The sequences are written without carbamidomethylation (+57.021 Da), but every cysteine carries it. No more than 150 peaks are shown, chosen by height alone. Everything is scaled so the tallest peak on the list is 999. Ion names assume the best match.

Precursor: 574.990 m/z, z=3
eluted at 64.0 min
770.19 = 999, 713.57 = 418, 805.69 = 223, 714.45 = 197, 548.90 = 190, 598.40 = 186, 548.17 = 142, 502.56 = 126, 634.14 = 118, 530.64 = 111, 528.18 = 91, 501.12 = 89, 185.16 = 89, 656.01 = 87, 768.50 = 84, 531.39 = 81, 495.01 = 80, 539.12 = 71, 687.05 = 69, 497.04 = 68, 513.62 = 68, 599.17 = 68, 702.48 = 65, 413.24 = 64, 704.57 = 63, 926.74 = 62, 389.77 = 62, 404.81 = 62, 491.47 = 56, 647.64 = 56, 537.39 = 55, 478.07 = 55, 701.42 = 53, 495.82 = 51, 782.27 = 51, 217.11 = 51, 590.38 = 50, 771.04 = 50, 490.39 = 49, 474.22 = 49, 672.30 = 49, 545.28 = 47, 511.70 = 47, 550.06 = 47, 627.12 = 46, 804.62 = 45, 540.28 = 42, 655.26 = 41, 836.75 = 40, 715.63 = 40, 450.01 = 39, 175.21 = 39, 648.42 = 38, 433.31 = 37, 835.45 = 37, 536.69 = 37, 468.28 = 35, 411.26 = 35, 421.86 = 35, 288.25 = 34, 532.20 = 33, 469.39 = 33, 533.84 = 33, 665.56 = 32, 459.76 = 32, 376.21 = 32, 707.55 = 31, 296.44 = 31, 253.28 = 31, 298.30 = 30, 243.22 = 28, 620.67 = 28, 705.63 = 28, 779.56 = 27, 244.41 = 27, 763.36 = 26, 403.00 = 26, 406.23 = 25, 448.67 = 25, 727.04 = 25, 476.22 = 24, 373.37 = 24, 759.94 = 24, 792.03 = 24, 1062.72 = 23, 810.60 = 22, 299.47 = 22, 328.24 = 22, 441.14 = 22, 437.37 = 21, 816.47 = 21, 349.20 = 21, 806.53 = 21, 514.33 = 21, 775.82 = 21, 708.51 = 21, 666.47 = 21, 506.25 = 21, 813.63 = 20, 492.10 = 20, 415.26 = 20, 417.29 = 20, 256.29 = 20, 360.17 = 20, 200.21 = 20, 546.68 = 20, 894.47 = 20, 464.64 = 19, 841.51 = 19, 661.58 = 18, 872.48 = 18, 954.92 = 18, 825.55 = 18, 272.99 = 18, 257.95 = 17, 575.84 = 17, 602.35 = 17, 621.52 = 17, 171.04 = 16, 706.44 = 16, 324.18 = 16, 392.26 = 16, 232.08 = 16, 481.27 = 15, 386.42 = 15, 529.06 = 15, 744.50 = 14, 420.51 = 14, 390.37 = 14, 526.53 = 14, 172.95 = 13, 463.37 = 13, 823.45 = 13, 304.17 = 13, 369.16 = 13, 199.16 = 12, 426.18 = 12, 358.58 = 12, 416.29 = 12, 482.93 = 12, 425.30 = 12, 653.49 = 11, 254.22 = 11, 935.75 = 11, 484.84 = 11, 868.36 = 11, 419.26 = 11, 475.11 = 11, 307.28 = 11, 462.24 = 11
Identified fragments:
175.21: y1 +R
437.37: y3 +VY
548.90: y10++
598.40: y11++ +V
656.01: y12++ +D
713.57: y13++ +N(+0.98)
770.19: y14++ +L
805.69: y15++ +A
185.16: b2 +LA
298.30: b3 +L
413.24: b4 +N(+0.98)
528.18: b5 +D
529.06: b5 isotope
Rank 1: LALN(+0.98)DVAALHGPIVYR - almost certain, 99%
Modifications: deamidation on N4
Chemical formula: C79H127N21O22
Backbone bonds with an ion: 8 of 15
Protein match: Amine oxidase (IL4I1, A0A8D0TQD1)
Observed mass: 1721.948 Da

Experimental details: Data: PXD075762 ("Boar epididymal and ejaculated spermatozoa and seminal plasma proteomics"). This sample is of Sus scrofa domesticus origin. Sample conditions: strain: Pietrain; material: epididymal spermatozoa; health: mature fertile; fraction: gel band 17; extract: SDS extraction, SDS-PAGE in-gel tryptic digest. Cleaved with trypsin. Acquisition: CID on LTQ Orbitrap Velos. Fragment masses are of low resolution, good to about 0.5 m/z.